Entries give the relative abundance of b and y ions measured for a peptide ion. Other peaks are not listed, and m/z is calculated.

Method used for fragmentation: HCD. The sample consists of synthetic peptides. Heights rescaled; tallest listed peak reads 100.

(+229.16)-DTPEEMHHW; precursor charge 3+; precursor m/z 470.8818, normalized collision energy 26
	205.097 (8) [y1]
	305.631 (9) [y4++]
	342.156 (23) [y2]
	345.197 (11) [b1]
	370.153 (4) [y5++]
	446.245 (100) [b2]
	479.215 (17) [y3]
	483.200 (7) [y7++]
	603.774 (12) [b8++]
	610.255 (20) [y4]
	672.340 (39) [b4]
	739.298 (32) [y5]
	801.383 (22) [b5]
	868.341 (14) [y6]
	932.423 (11) [b6]
	1069.482 (9) [b7]

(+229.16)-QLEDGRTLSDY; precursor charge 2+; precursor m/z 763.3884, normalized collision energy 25
	182.081 (2) [y1]
	297.108 (2) [y2]
	358.229 (11) [b1]
	384.140 (1) [y3]
	464.756 (7) [b6++]
	471.313 (6) [b2]
	515.280 (4) [b7++]
	571.822 (6) [b8++]
	600.355 (10) [b3]
	615.338 (4) [b9++]
	672.852 (100) [b10++]
	715.382 (47) [b4]
	754.373 (24) [y6]
	811.394 (42) [y7]
	926.421 (8) [y8]
	1055.464 (2) [y9]
	1168.548 (5) [y10]

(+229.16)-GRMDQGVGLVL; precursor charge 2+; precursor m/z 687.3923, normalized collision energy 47
	132.102 (14) [y1]
	231.170 (20) [y2]
	287.192 (9) [b1]
	344.254 (100) [y3]
	401.276 (18) [y4]
	409.213 (19) [b5++]
	437.724 (53) [b6++]
	443.293 (11) [b2]
	487.258 (25) [b7++]
	515.769 (61) [b8++]
	572.311 (5) [b9++]
	689.360 (46) [b4]
	817.419 (6) [b5]
	874.440 (22) [b6]
	973.509 (8) [b7]
	1030.530 (23) [b8]
	1143.614 (4) [b9]

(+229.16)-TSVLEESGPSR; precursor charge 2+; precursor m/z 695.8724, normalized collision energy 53
	175.119 (74) [y1]
	252.132 (3) [y5++]
	262.151 (4) [y2]
	331.218 (52) [b1]
	359.204 (15) [y3]
	416.225 (18) [y4]
	418.250 (100) [b2]
	503.257 (29) [y5]
	517.318 (80) [b3]
	630.402 (34) [b4]
	632.300 (9) [y6]
	759.445 (18) [b5]
	761.342 (3) [y7]
	874.427 (4) [y8]
	888.488 (4) [b6]

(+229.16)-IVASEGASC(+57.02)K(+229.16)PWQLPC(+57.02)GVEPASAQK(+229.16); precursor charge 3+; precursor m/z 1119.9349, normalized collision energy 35
	343.254 (37) [b1]
	376.276 (20) [y1]
	415.750 (3) [y6++]
	442.323 (25) [b2]
	504.334 (15) [y2]
	513.360 (18) [b3]
	575.371 (13) [y3]
	600.392 (9) [b4]
	662.403 (19) [y4]
	686.858 (8) [y11++]
	729.434 (15) [b5]
	731.410 (42) [b10++]
	733.441 (5) [y5]
	743.400 (2) [y12++]
	779.937 (4) [b11++]
	786.456 (8) [b6]
	830.493 (88) [y6]
	857.493 (13) [b7]
	872.976 (23) [b12++]
	937.006 (99) [b13++]
	944.525 (5) [b8]
	948.996 (1) [y15++]
	959.536 (25) [y7]
	993.548 (68) [b14++]
	1042.074 (2) [b15++]
	1058.604 (6) [y8]
	1104.556 (6) [b9]
	1115.626 (16) [y9]
	1122.089 (5) [b16++]
	1127.625 (5) [y16++]
	1150.600 (6) [b17++]
	1200.134 (9) [b18++]
	1251.156 (5) [y18++]
	1264.656 (12) [b19++]
	1275.656 (10) [y10]
	1286.674 (2) [y19++]
	1315.185 (7) [y20++]
	1372.709 (100) [y11]
	1379.706 (3) [y21++]
	1392.217 (2) [b22++]
	1423.223 (4) [y22++]
	1461.814 (12) [b10]
	1485.793 (16) [y12]
	1508.275 (4) [y24++]
	1613.852 (3) [y13]
	1744.946 (2) [b12]
	1873.004 (3) [b13]
	1896.984 (4) [y15]
	1986.088 (3) [b14]

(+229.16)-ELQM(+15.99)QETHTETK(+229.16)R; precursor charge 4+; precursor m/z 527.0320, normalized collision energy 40
	175.119 (23) [y1]
	266.692 (1) [y2++]
	317.216 (11) [y3++]
	334.196 (8) [y6+++]
	359.213 (89) [b1]
	367.879 (3) [y7+++]
	381.737 (7) [y4++]
	432.261 (34) [y5++]
	472.297 (100) [b2]
	500.790 (36) [y6++]
	532.377 (2) [y2]
	551.314 (51) [y7++]
	600.355 (77) [b3]
	615.836 (28) [y8++]
	633.424 (4) [y3]
	679.865 (12) [y9++]
	747.391 (6) [b4]
	762.467 (3) [y4]
	863.515 (9) [y5]
	875.449 (2) [b5]
	1000.574 (2) [y6]

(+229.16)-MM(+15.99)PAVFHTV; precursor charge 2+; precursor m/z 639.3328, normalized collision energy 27
	110.071 (47) [imm H]
	219.134 (7) [y2]
	356.193 (34) [y3]
	503.261 (12) [y4]
	508.246 (5) [b2]
	530.269 (88) [b7++]
	580.793 (100) [b8++]
	602.330 (2) [y5]
	676.336 (9) [b4]
	770.420 (2) [y7]
	775.404 (33) [b5]
	922.473 (58) [b6]
	1059.532 (3) [b7]

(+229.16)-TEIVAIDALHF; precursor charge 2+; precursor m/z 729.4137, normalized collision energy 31
	303.145 (100) [y2]
	331.218 (4) [b1]
	416.229 (8) [y3]
	460.260 (13) [b2]
	487.266 (10) [y4]
	573.345 (23) [b3]
	602.293 (4) [y5]
	646.874 (23) [b10++]
	672.413 (45) [b4]
	715.377 (1) [y6]
	743.450 (59) [b5]
	786.414 (3) [y7]
	856.534 (26) [b6]
	885.483 (2) [y8]
	971.561 (64) [b7]
	998.567 (2) [y9]
	1042.598 (93) [b8]
	1155.682 (64) [b9]

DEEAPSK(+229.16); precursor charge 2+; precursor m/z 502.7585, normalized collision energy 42
	245.077 (79) [b2]
	374.119 (25) [b3]
	376.276 (27) [y1]
	463.308 (48) [y2]
	560.361 (100) [y3]
	631.398 (15) [y4]
	760.440 (4) [y5]

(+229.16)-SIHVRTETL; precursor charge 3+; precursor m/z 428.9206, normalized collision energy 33
	132.102 (50) [y1]
	233.150 (10) [y2]
	284.176 (29) [b3++]
	317.202 (19) [b1]
	411.761 (12) [b5++]
	430.286 (58) [b2]
	462.285 (5) [b6++]
	526.806 (100) [b7++]
	567.345 (16) [b3]
	577.330 (41) [b8++]
	619.341 (20) [y5]
	718.409 (24) [y6]

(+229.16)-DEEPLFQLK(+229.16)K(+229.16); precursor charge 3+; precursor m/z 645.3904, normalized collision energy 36
	345.197 (32) [b1]
	367.270 (7) [y2++]
	376.276 (43) [y1]
	423.812 (15) [y3++]
	474.240 (37) [b2]
	487.842 (21) [y4++]
	561.376 (23) [y5++]
	603.282 (95) [b3]
	617.918 (5) [y6++]
	666.444 (100) [y7++]
	700.335 (10) [b4]
	730.966 (20) [y8++]
	733.534 (23) [y2]
	779.948 (28) [b9++]
	795.487 (31) [y9++]
	813.419 (45) [b5]
	846.618 (20) [y3]
	960.488 (23) [b6]
	974.676 (20) [y4]
	1088.546 (19) [b7]
	1121.745 (13) [y5]
	1201.630 (9) [b8]
	1234.829 (2) [y6]
	1331.881 (10) [y7]

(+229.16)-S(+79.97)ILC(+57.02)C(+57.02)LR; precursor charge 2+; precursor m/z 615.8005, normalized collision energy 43
	175.119 (100) [y1]
	288.203 (16) [y2]
	397.169 (20) [b1]
	448.234 (14) [y3]
	510.253 (5) [b2]
	608.264 (19) [y4]
	623.337 (13) [b3]
	721.348 (23) [y5]
	783.367 (3) [b4]
	834.432 (13) [y6]

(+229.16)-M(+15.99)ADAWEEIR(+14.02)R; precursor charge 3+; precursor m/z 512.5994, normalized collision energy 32
	175.119 (35) [y1]
	229.664 (26) [y3++]
	294.185 (20) [y4++]
	345.236 (2) [y2]
	358.706 (4) [y5++]
	377.206 (2) [b1]
	448.243 (2) [b2]
	451.746 (4) [y6++]
	458.320 (3) [y3]
	487.264 (100) [y7++]
	544.778 (4) [y8++]
	563.270 (16) [b3]
	580.296 (23) [y9++]
	587.362 (5) [y4]
	634.307 (13) [b4]
	681.340 (8) [b9++]
	716.405 (3) [y5]
	820.386 (3) [b5]
	949.429 (2) [b6]
	1078.471 (1) [b7]

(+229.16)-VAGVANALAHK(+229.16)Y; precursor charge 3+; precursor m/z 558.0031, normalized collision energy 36
	329.239 (18) [b1]
	338.703 (69) [y3++]
	374.221 (20) [y4++]
	400.276 (12) [b2]
	430.763 (9) [y5++]
	457.297 (34) [b3]
	466.282 (7) [y6++]
	539.339 (100) [y2]
	556.366 (85) [b4]
	567.335 (5) [b10++]
	627.403 (68) [b5]
	636.867 (4) [y10++]
	672.385 (7) [y11++]
	676.398 (92) [y3]
	741.446 (71) [b6]
	747.435 (90) [y4]
	812.483 (83) [b7]
	860.519 (21) [y5]
	925.567 (24) [b8]
	931.556 (8) [y6]
	996.604 (32) [b9]
	1045.599 (5) [y7]